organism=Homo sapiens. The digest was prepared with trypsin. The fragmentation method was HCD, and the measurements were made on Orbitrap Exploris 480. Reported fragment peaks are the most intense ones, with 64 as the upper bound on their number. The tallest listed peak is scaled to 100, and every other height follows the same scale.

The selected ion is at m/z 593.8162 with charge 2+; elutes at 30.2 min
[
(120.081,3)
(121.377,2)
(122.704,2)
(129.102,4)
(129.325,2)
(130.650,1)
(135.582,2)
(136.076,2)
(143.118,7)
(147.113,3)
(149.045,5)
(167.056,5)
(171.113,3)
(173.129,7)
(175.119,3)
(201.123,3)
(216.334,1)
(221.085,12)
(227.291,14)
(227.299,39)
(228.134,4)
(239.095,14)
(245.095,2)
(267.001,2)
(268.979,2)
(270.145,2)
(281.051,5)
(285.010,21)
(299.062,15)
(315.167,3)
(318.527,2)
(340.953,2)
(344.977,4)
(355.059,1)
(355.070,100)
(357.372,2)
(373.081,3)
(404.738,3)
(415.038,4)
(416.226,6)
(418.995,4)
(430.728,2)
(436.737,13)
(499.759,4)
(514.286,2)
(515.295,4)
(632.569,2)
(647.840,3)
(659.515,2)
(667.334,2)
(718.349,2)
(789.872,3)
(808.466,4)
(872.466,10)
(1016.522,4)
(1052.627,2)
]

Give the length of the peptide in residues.
Residues: 12.

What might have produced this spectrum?
1) GLGSPM(ox)IVGSPR: 95%

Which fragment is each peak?
* 175.119 = y1 +R
* 416.226 = y4 +GSP
* 515.295 = y5 +V
* 872.466 = y8 +PM(ox)I
* 436.737 = y8++
* 1016.522 = y10 +GS
* 171.113 = b2 +GL
* 228.134 = b3 +G
* 315.167 = b4 +S
* 808.466 = y8-CH4SO
* 404.738 = y8-CH4SO++
* 499.759 = y10-H2O++
* 143.118 = a2

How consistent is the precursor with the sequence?
Expected m/z 593.8161; deviation +0.2 ppm.

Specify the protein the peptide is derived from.
Myeloid-associated differentiation marker (MYADM, Q96S97), residues 19 to 30.